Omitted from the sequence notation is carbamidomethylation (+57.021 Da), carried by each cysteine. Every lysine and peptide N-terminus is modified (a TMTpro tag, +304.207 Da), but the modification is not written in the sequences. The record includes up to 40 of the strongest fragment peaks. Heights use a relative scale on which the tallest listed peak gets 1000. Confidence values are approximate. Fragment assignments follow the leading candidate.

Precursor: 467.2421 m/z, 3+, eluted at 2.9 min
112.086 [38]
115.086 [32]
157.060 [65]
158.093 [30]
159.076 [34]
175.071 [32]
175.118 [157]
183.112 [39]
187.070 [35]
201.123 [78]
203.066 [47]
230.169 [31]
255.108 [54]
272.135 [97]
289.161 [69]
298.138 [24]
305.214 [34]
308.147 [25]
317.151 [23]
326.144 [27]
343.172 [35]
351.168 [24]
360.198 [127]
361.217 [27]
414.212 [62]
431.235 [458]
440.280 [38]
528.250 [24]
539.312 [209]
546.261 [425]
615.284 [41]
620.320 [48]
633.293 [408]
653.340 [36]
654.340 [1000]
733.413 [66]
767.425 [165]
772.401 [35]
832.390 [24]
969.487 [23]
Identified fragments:
175.118 y1 +R
289.161 y2 +N
360.198 y3 +A
431.235 y4 +A
546.261 y5 +D
633.293 y6 +S
317.151 y6++
539.312 b2 +YA
654.340 b3 +D
767.425 b4 +L
969.487 b6 +SD
158.093 y1-NH3
272.135 y2-NH3
343.172 y3-NH3
414.212 y4-NH3
528.250 y5-H2O
615.284 y6-H2O
308.147 y6-H2O++
440.280 a1
159.076 AD-CO internal
175.071 SD-CO internal
183.112 LS-H2O internal
187.070 AD internal
201.123 LS internal
203.066 SD internal
112.086 imm(R-NH3)
305.214 cleaved tag
Suggested sequence: YADLSDAANR (prob. 99%)
Chemical formula: C53[13C]7H95N15[15N]2O21 | Matched intensity: 88% | Bond coverage: 8 of 9 | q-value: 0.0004 | Source protein: Peripherin (PRPH, P41219) | Protein's organism: Homo sapiens | Order not shown by the fragments: Y1-A2

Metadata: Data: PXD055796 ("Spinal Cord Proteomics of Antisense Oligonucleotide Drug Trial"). This one is from Homo sapiens. Sample details: run type: fraction series; material: spinal cord tissue; extract: high-pH reversed-phase peptide fraction; fraction: 54. Digestion was done with trypsin. Peptides were fragmented with HCD and the spectra were recorded on Orbitrap Astral.